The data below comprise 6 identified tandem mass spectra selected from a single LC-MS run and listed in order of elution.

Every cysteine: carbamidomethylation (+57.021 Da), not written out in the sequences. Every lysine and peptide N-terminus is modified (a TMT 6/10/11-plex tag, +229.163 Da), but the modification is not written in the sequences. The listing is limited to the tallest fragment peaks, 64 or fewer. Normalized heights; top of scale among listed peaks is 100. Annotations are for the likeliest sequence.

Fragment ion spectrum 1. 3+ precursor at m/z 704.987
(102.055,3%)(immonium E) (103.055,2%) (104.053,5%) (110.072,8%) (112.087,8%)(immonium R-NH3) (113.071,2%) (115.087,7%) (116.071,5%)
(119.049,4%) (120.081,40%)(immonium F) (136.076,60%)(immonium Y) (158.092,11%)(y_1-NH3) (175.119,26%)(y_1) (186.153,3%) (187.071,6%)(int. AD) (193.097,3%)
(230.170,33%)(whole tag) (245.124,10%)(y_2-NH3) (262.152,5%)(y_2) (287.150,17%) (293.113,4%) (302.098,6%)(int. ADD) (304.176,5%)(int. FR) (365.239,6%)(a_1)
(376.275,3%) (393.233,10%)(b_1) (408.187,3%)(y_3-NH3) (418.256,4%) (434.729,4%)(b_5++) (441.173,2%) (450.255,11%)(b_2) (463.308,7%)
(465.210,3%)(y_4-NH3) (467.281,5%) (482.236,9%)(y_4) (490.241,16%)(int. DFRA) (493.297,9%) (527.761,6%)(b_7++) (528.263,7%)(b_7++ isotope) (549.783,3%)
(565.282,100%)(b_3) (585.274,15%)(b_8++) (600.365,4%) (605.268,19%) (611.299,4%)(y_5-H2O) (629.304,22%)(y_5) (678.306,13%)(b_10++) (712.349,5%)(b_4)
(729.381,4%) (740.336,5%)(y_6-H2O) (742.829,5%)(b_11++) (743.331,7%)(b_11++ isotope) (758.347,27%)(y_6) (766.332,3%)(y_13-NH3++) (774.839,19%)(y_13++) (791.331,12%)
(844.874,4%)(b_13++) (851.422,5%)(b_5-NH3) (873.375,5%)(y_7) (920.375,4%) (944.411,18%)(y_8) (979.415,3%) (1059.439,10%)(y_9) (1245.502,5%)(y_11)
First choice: YGDFRADDADEFGYSR - secure
Formula: C90[13C]4H130N23[15N]O32 | Theoretical neutral mass: 2111.9388 Da | Cleavages seen: 14 of 15 | Protein: Staphylococcal nuclease domain-containing protein 1 (Snd1, Q78PY7)

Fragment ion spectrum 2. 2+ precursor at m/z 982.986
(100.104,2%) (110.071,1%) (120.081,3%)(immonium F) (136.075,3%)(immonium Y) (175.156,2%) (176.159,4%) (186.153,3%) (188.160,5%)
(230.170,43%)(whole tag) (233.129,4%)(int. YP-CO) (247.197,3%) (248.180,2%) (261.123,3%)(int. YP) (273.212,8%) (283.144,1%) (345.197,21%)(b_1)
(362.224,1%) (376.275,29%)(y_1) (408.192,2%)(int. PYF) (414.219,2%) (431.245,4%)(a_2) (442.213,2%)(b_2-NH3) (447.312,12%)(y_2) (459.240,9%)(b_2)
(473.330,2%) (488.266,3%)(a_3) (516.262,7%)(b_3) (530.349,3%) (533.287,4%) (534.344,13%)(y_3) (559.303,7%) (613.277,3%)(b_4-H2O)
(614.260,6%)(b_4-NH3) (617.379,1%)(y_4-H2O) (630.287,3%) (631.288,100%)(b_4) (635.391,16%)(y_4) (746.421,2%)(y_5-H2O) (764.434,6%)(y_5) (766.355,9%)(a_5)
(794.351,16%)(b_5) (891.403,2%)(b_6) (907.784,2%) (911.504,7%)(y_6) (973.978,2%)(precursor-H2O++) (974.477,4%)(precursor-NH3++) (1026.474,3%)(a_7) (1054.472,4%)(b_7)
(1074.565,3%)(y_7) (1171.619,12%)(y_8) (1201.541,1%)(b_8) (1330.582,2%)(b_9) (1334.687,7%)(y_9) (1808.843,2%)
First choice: DNGDYPYFETSAK - secure
Formula: C83[13C]8H131N17[15N]2O29 | Theoretical neutral mass: 1963.9569 Da | Cleavages seen: 12 of 12

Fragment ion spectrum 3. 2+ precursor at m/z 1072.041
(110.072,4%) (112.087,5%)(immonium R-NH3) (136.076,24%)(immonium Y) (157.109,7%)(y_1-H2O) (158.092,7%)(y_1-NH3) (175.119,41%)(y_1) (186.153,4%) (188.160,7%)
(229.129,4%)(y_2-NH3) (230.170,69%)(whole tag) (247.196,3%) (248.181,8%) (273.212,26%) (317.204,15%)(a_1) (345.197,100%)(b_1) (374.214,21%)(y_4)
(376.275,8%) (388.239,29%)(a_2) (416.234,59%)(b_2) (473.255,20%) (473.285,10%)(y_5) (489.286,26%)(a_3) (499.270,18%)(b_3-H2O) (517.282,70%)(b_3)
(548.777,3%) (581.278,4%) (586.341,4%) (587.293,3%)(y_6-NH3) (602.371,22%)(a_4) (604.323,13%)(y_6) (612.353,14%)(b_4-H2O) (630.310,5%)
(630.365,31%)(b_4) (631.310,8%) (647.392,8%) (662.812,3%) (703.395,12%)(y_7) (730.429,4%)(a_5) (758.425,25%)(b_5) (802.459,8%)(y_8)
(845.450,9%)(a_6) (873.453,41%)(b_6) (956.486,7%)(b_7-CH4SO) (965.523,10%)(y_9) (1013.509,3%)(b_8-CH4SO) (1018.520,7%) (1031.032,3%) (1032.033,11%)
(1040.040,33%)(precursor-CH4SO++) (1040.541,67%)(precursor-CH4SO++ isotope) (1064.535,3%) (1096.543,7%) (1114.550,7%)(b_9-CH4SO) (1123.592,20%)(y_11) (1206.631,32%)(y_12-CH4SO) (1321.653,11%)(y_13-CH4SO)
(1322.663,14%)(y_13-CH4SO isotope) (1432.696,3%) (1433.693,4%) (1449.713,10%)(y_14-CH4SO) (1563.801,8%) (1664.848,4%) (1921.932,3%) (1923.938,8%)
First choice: DATLQDM(ox)GTYVVMVGAAR - secure
Formula: C88[13C]4H152N23[15N]O30S2 | Theoretical neutral mass: 2142.0652 Da | Cleavages seen: 14 of 17 | Protein: Titin (Ttn, A2ASS6)

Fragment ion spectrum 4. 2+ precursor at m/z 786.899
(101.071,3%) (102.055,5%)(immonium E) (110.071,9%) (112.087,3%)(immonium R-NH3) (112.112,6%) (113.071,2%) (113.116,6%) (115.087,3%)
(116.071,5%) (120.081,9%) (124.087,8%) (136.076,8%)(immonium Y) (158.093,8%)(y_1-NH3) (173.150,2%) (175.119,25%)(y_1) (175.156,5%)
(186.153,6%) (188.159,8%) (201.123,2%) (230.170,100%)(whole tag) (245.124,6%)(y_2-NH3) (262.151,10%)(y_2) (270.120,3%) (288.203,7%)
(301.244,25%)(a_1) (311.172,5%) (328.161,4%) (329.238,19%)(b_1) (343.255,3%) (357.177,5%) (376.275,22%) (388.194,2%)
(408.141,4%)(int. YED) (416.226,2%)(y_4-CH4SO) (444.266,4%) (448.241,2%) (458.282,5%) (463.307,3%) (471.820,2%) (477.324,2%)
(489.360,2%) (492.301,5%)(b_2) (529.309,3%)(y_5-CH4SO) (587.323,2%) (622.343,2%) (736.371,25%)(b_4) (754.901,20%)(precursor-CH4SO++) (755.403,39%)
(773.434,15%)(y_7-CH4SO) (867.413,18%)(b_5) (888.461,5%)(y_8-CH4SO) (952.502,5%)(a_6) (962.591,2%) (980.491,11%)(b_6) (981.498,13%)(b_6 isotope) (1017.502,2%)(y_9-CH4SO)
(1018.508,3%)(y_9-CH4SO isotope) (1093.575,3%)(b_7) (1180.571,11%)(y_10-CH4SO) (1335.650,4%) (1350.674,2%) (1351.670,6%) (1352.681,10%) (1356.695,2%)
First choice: VYEDMILAM(ox)SR - secure
Formula: C65[13C]4H114N15[15N]O21S2 | Theoretical neutral mass: 1571.7890 Da | Cleavages seen: 8 of 10 | Protein: Myomesin 2 (Myom2, Q14BI5)

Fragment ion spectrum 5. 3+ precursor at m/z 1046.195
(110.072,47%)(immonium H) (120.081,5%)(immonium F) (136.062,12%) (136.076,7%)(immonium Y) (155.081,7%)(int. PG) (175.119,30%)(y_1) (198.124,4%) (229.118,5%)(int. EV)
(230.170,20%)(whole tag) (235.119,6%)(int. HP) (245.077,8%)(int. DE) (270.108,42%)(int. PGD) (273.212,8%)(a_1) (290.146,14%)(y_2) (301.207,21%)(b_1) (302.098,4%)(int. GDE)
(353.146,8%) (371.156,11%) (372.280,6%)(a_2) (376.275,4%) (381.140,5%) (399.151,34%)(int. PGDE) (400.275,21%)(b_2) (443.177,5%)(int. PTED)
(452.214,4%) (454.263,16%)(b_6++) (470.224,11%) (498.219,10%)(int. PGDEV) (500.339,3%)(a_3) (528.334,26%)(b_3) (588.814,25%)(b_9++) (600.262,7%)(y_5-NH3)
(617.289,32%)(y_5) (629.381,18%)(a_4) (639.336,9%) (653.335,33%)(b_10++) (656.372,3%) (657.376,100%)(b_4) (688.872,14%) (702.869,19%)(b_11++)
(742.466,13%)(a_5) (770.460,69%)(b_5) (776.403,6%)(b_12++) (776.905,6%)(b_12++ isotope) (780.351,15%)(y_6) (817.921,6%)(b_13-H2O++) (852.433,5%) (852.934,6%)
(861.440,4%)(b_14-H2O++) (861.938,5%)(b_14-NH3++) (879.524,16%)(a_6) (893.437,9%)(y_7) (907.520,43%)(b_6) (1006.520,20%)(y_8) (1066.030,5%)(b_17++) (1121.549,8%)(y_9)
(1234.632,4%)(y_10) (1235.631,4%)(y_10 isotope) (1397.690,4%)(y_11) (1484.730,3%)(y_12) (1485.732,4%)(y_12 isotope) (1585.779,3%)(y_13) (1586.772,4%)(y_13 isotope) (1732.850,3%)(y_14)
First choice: AVQEIHPGDEVFTSYIDLLYPTEDR - secure
Formula: C139[13C]4H215N32[15N]O46 | Theoretical neutral mass: 3135.5604 Da | Cleavages seen: 20 of 24 | Protein: N-lysine methyltransferase SMYD2 (Smyd2, Q8R5A0)

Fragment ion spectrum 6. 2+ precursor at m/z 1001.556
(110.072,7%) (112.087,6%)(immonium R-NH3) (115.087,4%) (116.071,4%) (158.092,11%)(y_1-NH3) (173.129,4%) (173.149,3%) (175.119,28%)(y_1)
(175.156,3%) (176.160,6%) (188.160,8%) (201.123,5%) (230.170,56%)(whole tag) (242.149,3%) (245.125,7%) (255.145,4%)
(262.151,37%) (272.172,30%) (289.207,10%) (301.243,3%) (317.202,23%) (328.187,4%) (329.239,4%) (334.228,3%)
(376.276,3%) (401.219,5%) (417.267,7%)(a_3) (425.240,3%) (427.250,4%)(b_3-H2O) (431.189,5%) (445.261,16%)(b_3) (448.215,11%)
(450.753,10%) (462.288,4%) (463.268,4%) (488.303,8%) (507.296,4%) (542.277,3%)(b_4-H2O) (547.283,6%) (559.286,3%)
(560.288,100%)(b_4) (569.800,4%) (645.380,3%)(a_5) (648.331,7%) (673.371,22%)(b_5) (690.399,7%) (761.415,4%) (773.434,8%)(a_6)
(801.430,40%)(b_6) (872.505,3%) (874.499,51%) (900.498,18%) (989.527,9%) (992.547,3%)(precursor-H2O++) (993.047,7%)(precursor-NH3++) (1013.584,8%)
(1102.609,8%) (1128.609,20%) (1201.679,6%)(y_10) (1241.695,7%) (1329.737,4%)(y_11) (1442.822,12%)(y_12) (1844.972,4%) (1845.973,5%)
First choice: GSADLQEDVVLMRALR - probable
Formula: C82[13C]4H149N24[15N]O27S | Theoretical neutral mass: 2001.0880 Da | Cleavages seen: 5 of 15 | Protein: Dynein, axonemal, heavy chain 10 (Dnah10, D3YYQ8)

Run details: Biological source: Mus musculus. Sample conditions: strain: C57BL/6 background; material: tibialis anterior muscle; health: mixed: healthy and Duchenne muscular dystrophy models; time: 16 weeks of age; multiplexed genotypes: wild type, mdx, mdx52 (3 mice each); fraction: IEF fraction 14. Protein digestion was performed with trypsin. MS2 spectra: HCD, acquired on Q Exactive.